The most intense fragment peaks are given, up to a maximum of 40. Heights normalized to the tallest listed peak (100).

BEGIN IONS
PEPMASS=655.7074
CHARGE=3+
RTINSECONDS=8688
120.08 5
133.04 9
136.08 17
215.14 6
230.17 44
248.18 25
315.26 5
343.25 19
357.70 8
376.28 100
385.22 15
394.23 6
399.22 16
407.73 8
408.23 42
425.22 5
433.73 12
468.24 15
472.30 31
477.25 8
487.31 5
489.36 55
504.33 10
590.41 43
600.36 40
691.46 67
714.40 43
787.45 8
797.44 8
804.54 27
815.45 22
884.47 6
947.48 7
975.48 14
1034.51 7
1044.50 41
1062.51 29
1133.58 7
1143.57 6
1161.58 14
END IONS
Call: (+229.16)-LEQNTC(+57.02)SVITTLK(+229.16) 0.99
Theoretical neutral mass: 1964.1018 Da
Precursor mass error: -0.7 ppm
Explained intensity: 77%
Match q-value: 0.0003
From protein: WD repeat and FYVE domain-containing protein 1 (WDFY1, Q8IWB7)
Measured neutral mass: 1964.100 Da
Assigned peaks: 376.28 is y1 +K(+229.16), 489.36 is y2 +L, 590.41 is y3 +T, 691.46 is y4 +T, 804.54 is y5 +I, 343.25 is b1 +(+229.16)-L, 472.30 is b2 +E, 600.36 is b3 +Q, 714.40 is b4 +N, 815.45 is b5 +T, 975.48 is b6 +C(+57.02), 1062.51 is b7 +S, 1161.58 is b8 +V, 487.31 is y7-NH3++, 797.44 is b5-H2O, 1044.50 is b7-H2O, 1143.57 is b8-H2O, 315.26 is a1, 787.45 is a5, 947.48 is a6, 1034.51 is a7, 1133.58 is a8, 215.14 is int IT, 133.04 is Imm-C(cam), 230.17 is cleaved tag

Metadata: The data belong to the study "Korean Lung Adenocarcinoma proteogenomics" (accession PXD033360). The sample under study is from Homo sapiens. Cryo-pulverized tissue lysed in 8 M urea, reduced, alkylated, LysC/trypsin digested, TMT 10-plex labelled, high-pH reversed-phase fractionated (24 fractions), nanoLC C18 50 cm, 180 min gradient, Q Exactive DDA HCD. Recorded for this sample: material: lung tissue; clinical group: never-smoker lung adenocarcinoma without EGFR or ALK alteration; extract: tryptic peptides, high-pH reversed-phase fraction, global proteome; fraction: 6. Enzyme: trypsin. The fragmentation method was HCD, and the measurements were made on Q Exactive.